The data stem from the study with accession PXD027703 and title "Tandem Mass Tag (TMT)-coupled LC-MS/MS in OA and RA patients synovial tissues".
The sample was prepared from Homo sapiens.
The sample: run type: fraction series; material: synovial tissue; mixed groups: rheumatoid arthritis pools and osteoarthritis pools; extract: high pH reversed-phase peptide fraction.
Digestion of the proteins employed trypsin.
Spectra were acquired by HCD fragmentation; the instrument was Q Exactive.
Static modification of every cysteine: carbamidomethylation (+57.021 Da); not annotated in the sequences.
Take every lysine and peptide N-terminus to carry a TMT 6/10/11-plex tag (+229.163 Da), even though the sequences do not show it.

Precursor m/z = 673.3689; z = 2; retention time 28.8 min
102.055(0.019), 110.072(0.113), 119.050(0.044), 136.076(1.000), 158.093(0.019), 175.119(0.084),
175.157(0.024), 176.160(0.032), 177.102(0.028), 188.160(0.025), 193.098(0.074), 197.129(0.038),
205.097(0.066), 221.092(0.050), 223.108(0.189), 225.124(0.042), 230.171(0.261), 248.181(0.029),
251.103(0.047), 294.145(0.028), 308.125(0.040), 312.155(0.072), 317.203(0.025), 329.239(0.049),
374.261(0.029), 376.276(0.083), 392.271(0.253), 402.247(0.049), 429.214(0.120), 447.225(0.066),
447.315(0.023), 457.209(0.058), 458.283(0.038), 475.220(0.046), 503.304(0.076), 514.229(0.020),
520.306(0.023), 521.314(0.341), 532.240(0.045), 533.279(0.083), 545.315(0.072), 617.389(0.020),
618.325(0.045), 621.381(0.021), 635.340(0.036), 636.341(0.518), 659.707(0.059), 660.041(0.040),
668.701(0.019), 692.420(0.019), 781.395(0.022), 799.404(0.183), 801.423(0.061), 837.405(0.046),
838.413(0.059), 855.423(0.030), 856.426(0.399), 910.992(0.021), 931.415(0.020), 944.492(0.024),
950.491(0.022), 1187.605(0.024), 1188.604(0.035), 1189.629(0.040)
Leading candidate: SLDIGNDNIR 0.35
Measured neutral mass: 1344.723 Da
Annotated peaks: y1-NH3 (158.093) | y1 (175.119) | whole tag (230.171) | b1 (317.203) | y3 (402.247) | b3 (545.315) | y7 (801.423) | b7 (944.492)